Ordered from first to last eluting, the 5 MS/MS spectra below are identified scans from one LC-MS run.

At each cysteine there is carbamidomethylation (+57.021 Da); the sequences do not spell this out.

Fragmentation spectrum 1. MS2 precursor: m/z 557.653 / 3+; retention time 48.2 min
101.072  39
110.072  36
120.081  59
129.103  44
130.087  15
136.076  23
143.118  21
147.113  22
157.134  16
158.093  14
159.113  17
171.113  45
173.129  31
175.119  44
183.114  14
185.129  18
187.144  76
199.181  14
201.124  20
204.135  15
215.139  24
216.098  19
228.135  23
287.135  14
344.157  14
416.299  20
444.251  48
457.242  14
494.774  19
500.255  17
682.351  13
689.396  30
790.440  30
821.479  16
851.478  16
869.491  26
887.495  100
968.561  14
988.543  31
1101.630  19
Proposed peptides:
1) LGSQALLTPTSADKLR - 0.99
Labelled peaks: 101.072 = immonium Q, 143.118 = a2, 157.134 = int. AL-CO, 158.093 = y1-NH3, 171.113 = b2, 175.119 = y1, 185.129 = int. AL, 187.144 = int. LT-CO, 215.139 = int. LT, 216.098 = int. SQ, 287.135 = int. SQA, 344.157 = int. GSQA, 416.299 = y3, 444.251 = y8^2+, 457.242 = b5, 494.774 = y9^2+, 689.396 = y6, 790.440 = y7, 869.491 = y8-H2O, 887.495 = y8, 988.543 = y9, 1101.630 = y10

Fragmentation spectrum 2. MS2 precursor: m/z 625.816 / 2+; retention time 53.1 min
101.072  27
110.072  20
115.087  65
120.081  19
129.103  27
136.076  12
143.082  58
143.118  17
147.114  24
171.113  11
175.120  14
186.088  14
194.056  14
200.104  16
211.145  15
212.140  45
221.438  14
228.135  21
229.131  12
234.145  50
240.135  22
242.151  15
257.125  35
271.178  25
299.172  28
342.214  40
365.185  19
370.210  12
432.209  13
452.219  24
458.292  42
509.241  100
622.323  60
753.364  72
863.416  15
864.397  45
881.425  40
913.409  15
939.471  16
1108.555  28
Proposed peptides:
1) AAGGLQMIGSMSK - 0.99
Labelled peaks: 101.072 = immonium Q, 115.087 = a2, 129.103 = y1-H2O, 143.082 = b2, 143.118 = int. GL-CO, 147.114 = y1, 171.113 = int. GL, 186.088 = int. AGG, 200.104 = b3, 228.135 = int. GGL, 229.131 = a4, 234.145 = y2, 242.151 = int. LQ, 257.125 = b4, 299.172 = int. GLQ, 342.214 = a5, 365.185 = y3, 370.210 = b5, 432.209 = y8-H2O^2+, 452.219 = y4, 509.241 = y5, 622.323 = y6, 753.364 = y7, 863.416 = y8-H2O, 864.397 = y8-NH3, 881.425 = y8, 1108.555 = y11

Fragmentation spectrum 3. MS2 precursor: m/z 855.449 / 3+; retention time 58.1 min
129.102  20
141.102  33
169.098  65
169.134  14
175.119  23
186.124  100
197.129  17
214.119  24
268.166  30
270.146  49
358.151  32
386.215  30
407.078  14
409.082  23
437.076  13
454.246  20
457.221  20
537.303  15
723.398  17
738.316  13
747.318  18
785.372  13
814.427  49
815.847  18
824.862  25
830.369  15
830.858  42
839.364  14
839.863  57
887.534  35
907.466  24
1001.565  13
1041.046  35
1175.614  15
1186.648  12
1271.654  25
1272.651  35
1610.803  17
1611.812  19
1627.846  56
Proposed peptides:
1) NVPATPVAWPSQEGQNPSLSSIRK via the M+1 peak - 0.90
Labelled peaks: 129.102 = y1-H2O, 186.124 = a2, 214.119 = b2, 268.166 = int. VPA, 270.146 = int. PAT, 454.246 = int. PVAW, 537.303 = int. PATPVA, 814.427 = y15^2+, 887.534 = y8, 907.466 = y16^2+, 1041.046 = y19^2+, 1175.614 = y22^2+, 1186.648 = y11, 1627.846 = y15

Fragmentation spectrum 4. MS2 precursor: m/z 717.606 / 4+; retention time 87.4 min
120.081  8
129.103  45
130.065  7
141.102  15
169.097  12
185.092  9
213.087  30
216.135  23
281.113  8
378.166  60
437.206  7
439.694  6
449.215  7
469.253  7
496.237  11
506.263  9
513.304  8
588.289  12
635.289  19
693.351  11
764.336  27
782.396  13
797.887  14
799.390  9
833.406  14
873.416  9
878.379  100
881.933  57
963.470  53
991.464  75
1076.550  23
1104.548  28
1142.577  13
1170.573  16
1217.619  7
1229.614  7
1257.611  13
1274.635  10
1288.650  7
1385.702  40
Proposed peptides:
1) REYWENLLPASGRPFCPSLSKPDF via the M+1 peak - 0.90
Labelled peaks: 120.081 = immonium F, 141.102 = int. PA-CO, 169.097 = int. PA, 185.092 = int. PS, 213.087 = int. PD, 216.135 = int. SK, 281.113 = y2, 378.166 = y3, 439.694 = b6^2+, 449.215 = b3, 469.253 = int. PASGR, 496.237 = b7^2+, 506.263 = y4, 513.304 = int. PSLSK, 588.289 = y16^3+, 635.289 = b4, 764.336 = b5, 797.887 = y14^2+, 833.406 = y15^2+, 873.416 = y16-NH3^2+, 878.379 = b6, 881.933 = y16^2+, 963.470 = a7, 991.464 = b7, 1076.550 = a8, 1104.548 = b8

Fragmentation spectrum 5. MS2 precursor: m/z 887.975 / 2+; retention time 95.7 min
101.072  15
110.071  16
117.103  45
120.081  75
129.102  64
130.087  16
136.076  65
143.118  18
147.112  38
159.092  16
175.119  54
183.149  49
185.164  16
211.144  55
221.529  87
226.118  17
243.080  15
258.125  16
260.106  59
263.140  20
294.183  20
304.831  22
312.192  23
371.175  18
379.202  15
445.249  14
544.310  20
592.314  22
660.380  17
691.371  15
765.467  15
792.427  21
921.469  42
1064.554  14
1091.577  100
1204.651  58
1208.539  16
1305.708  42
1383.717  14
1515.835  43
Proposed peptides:
1) VCPLTLGIETVGGVMTK - 0.99
Labelled peaks: 129.102 = y1-H2O, 130.087 = y1-NH3, 147.112 = y1, 260.106 = b2, 294.183 = int. PLT-H2O, 312.192 = int. PLT, 371.175 = int. CPL, 379.202 = y3, 592.314 = y6, 691.371 = y7, 792.427 = y8, 921.469 = y9, 1091.577 = y11, 1204.651 = y12, 1305.708 = y13, 1515.835 = y15

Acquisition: Sampled organism(s): Homo sapiens. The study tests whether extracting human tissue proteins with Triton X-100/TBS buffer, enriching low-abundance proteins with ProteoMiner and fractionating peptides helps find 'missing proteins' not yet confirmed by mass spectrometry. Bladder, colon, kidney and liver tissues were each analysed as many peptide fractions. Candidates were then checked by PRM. Sample details: material: liver tissue; method: LC-MS/MS, Q Exactive HF. The data were collected using HCD fragmentation.